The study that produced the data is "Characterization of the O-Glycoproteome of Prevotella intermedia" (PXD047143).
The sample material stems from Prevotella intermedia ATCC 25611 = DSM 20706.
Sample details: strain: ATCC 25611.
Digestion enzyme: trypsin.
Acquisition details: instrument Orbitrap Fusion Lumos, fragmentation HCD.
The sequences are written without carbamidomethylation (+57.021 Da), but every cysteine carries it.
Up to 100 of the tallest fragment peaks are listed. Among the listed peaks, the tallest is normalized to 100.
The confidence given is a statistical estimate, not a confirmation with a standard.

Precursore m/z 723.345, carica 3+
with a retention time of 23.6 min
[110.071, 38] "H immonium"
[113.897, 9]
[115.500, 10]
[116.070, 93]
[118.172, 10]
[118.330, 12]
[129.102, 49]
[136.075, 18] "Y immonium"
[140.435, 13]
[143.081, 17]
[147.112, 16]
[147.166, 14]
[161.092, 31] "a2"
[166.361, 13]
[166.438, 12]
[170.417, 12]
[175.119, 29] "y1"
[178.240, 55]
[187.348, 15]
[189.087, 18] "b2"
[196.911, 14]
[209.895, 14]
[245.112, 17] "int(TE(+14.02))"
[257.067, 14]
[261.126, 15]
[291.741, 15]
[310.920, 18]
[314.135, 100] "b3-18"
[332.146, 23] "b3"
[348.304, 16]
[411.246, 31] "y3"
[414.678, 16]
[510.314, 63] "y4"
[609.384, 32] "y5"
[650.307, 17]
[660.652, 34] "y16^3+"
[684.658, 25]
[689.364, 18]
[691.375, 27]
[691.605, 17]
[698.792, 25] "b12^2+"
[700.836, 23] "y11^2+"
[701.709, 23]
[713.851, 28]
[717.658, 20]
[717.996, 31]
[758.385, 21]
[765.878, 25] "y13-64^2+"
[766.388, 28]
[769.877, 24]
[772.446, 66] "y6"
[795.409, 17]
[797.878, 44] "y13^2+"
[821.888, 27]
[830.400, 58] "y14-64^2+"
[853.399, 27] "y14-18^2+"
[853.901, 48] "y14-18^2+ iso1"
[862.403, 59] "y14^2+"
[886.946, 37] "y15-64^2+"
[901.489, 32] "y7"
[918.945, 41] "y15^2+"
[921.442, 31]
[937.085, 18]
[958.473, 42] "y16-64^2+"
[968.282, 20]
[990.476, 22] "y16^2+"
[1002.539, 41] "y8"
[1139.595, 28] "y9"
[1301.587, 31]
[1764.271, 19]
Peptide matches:
* STE(+14.02)IEGHNM(+15.99)HTEYVVVHR | 90%
Elemental formula: C92H142N28O31S
Monoisotopic mass: 2167.0117 Da
Intensity explained: 54%
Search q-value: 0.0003
Precursor neutral mass: 2167.013 Da
Order taken from the database: S1-T2, G6-H7, N8-M9, V16-H17